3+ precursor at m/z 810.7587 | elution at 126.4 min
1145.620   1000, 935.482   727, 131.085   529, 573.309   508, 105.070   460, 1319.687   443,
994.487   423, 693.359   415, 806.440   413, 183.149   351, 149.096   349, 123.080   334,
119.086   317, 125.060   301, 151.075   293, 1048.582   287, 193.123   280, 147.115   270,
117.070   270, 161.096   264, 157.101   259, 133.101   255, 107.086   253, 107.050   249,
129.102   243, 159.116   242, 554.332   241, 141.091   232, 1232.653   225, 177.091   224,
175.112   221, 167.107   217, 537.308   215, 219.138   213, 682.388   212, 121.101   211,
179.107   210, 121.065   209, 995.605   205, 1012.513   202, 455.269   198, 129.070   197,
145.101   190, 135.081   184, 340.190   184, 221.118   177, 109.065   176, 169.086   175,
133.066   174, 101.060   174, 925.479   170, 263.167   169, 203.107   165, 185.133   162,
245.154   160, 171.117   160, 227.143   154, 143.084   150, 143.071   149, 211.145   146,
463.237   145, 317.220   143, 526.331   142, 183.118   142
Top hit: (fo)-LKNAVQNESVSSPIELNFDAVK
Chance of being right: 75%
Other candidates: LK(fo)NAVQNESVSSPIELNFDAVK, 5%; none of these, 20%
The site of the modification is ambiguous.
Interpreted peaks under the best match:
1145.620   1000 "y(10)", 935.482   727 "y(8)", 131.085   529 "?", 573.309   508 "y(10) 2+", 105.070   460 "?", 1319.687   443 "y(12)",
994.487   423 "b(9)-H2O", 693.359   415 "y(6)", 806.440   413 "y(7)", 183.149   351 "?", 149.096   349 "?", 123.080   334 "?",
119.086   317 "?", 125.060   301 "?", 151.075   293 "?", 1048.582   287 "y(9)", 193.123   280 "?", 147.115   270 "y(1)",
117.070   270 "?", 161.096   264 "?", 157.101   259 "?", 133.101   255 "?", 107.086   253 "?", 107.050   249 "?",
129.102   243 "y(1)-H2O", 159.116   242 "?", 554.332   241 "b(5)", 141.091   232 "?", 1232.653   225 "y(11)", 177.091   224 "?",
175.112   221 "?", 167.107   217 "?", 537.308   215 "b(5)-NH3", 219.138   213 "?", 682.388   212 "b(6)", 121.101   211 "?",
179.107   210 "?", 121.065   209 "?", 995.605   205 "?", 1012.513   202 "b(9)", 455.269   198 "b(4)", 129.070   197 "?",
145.101   190 "?", 135.081   184 "?", 340.190   184 "PIE internal", 221.118   177 "?", 109.065   176 "?", 169.086   175 "?",
133.066   174 "?", 101.060   174 "?", 925.479   170 "b(8)", 263.167   169 "?", 203.107   165 "?", 185.133   162 "?",
245.154   160 "?", 171.117   160 "?", 227.143   154 "?", 143.084   150 "?", 143.071   149 "?", 211.145   146 "?",
463.237   145 "b(8) 2+", 317.220   143 "y(3)", 526.331   142 "?", 183.118   142 "?"

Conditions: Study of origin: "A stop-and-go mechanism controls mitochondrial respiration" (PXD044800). The analysed material came from Saccharomyces cerevisiae. Recorded for this sample: material: mitochondria. Protease: trypsin. Recorded on Orbitrap Exploris 480.